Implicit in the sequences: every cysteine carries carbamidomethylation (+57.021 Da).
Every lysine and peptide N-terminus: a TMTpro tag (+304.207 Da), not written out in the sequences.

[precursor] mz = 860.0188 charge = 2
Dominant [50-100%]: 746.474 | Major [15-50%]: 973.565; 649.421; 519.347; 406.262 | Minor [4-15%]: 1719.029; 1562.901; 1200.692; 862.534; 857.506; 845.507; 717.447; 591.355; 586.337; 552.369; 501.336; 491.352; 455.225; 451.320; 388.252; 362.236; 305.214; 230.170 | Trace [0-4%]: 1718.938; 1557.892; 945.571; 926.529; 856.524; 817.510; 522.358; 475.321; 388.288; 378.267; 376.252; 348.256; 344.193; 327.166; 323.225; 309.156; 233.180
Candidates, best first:
* TIPTQQPPTK (confidence 99%)
Mods: only the fixed ones | Chemical formula: C65[13C]14H133N15[15N]4O22 | Monoisotopic mass: 1718.0224 Da | Matched intensity: 82% | Protein: SH3 domain-containing protein 19 (SH3D19, Q5HYK7) | Organism: Homo sapiens
Annotated peaks: cleaved tag at 305.214 | internal PTQ-H2O at 309.156 | internal PTQ at 327.166 | a1 at 378.267 | b1 at 406.262 | y1 at 451.320 | internal PTQQ at 455.225 | a2 at 491.352 | b2-H2O at 501.336 | b2 at 519.347 | y2 at 552.369 | y3 at 649.421 | b4 at 717.447 | y4 at 746.474 | a5 at 817.510 | b5 at 845.507 | y5-H2O at 856.524 | y5-NH3 at 857.506 | a6 at 945.571 | b6 at 973.565 | y8 at 1200.692 | p at 1719.029

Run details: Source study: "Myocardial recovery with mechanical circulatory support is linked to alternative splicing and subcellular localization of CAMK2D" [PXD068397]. Origin (species): Homo sapiens. Enzymatic digestion was performed using trypsin. These spectra were measured on Q Exactive HF-X. Fragment m/z values are singly charged equivalents where a charge could be assigned, and as recorded otherwise.